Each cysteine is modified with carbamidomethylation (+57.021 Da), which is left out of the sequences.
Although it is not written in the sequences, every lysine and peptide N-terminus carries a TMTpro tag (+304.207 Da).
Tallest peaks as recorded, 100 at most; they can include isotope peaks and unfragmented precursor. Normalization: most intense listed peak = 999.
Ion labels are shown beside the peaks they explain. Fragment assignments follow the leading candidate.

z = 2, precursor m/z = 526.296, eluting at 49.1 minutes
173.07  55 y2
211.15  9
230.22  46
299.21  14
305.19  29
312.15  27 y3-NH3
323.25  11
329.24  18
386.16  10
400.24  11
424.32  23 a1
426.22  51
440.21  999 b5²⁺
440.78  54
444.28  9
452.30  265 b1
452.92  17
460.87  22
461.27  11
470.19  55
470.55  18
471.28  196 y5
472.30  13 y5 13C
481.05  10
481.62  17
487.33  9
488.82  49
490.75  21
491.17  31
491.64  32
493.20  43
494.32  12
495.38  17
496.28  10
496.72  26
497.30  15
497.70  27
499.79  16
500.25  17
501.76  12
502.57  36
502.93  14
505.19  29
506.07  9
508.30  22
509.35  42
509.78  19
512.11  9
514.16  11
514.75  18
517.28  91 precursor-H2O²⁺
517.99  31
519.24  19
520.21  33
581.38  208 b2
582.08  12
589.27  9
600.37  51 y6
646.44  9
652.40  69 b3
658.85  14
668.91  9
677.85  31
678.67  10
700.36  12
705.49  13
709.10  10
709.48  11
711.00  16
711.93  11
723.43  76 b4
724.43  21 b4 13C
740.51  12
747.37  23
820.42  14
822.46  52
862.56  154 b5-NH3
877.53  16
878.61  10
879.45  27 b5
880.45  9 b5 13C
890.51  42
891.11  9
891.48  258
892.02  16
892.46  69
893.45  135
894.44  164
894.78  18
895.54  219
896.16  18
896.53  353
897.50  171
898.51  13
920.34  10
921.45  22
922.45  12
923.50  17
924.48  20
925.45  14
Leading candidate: FEAARPG
Est. probability: 99%
PTMs: only the fixed ones
Explained intensity: 44%
Bond coverage: 5 of 6
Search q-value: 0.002
From protein: non-specific serine/threonine protein kinase (KY5_2389c, A0A291Q7F2)
Location: 792-798
Organism: Streptomyces formicae
Stretches of unproven order: P6-G7

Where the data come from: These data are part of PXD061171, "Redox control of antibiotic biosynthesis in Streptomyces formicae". The sample was obtained from Streptomyces formicae. Recorded for this sample: material: whole-cell biomass; medium: SFM agar; time: 5 days growth. Proteolysis was carried out with trypsin. Precursors were fragmented using CID; instrument: Orbitrap Eclipse. Fragment tolerance: 0.5 m/z.